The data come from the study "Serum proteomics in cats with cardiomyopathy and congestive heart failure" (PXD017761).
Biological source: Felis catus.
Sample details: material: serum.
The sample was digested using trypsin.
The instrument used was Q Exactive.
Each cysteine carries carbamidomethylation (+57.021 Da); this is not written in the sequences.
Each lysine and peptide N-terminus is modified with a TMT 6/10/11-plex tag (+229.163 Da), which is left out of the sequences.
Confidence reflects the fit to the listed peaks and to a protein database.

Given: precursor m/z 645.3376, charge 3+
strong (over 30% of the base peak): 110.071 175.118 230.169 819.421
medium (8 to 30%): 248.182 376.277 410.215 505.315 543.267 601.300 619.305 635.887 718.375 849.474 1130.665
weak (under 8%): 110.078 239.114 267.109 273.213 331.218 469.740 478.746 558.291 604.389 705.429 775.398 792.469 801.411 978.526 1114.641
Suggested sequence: TCQVTHEGSTVEK
Conf.: 99%
Molecular formula: C75[13C]8H138N20[15N]2O28S | Calculated mass: 1932.9981 Da | Mass error: -3.7 ppm | Share of listed intensity explained: 79% | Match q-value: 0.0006 | Termini: one end was not made by the enzyme
Interpreted peaks: imm H = 110.07; cleaved tag = 230.17; b5 = 819.42; y2 = 505.32; y6 = 849.47; b3 = 619.31; y1 = 376.28; b7²⁺ = 543.27; b4 = 718.38; b3-H2O = 601.30; b5-H2O = 801.41; y7 = 978.53; TH internal = 239.11; y4 = 705.43; b6²⁺ = 478.75; y3 = 604.39; y5 = 792.47; b1 = 331.22; y8²⁺ = 558.29; b6-H2O²⁺ = 469.74; HE internal = 267.11